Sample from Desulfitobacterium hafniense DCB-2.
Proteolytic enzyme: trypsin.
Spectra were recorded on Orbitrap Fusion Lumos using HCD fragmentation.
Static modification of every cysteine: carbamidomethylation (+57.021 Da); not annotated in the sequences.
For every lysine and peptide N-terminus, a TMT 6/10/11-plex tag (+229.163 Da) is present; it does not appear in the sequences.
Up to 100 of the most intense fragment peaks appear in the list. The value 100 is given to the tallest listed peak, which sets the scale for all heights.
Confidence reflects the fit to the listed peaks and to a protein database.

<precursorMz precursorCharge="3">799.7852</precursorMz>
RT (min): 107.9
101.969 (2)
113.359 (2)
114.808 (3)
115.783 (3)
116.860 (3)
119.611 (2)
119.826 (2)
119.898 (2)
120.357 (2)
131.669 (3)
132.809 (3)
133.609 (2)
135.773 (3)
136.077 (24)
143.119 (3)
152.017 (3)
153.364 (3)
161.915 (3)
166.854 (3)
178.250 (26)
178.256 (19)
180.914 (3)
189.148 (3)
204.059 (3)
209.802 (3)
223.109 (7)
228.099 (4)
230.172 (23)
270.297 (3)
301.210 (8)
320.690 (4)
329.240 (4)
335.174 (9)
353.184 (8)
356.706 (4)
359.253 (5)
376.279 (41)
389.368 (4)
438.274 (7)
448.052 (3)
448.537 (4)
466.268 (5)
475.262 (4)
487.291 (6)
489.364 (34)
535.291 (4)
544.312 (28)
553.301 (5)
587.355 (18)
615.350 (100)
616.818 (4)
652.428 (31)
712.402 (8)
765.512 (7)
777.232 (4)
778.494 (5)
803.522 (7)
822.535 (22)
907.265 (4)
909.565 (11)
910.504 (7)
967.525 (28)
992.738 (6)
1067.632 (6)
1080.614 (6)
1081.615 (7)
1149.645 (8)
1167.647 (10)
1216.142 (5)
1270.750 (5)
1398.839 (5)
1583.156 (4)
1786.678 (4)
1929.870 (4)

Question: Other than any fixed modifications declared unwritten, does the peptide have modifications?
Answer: The answer is no.

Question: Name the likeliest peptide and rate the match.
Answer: AWGAPPTGISYGTSGLYLK, 99%

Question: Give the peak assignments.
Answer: b4 615.350, y1 376.279, y2 489.364, y3 652.428, b3 544.312, b8 967.525, imm Y 136.077, cleaved tag 230.172, y5 822.535, a4 587.355, y6 909.565, b10 1167.647, b1 301.210, PPTG internal 353.184, b5 712.402, b9 M+1 1081.615, y4 765.512, b7 910.504, b9 1080.614, y8 1067.632, b2 487.291, PPTGI internal 466.268, PPTGIS internal 553.301, y1-17 359.253

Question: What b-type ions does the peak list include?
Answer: b1, b2, b3, b4, b5, b7, b8, b9 and b10.

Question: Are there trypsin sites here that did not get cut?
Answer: Missed sites: 0.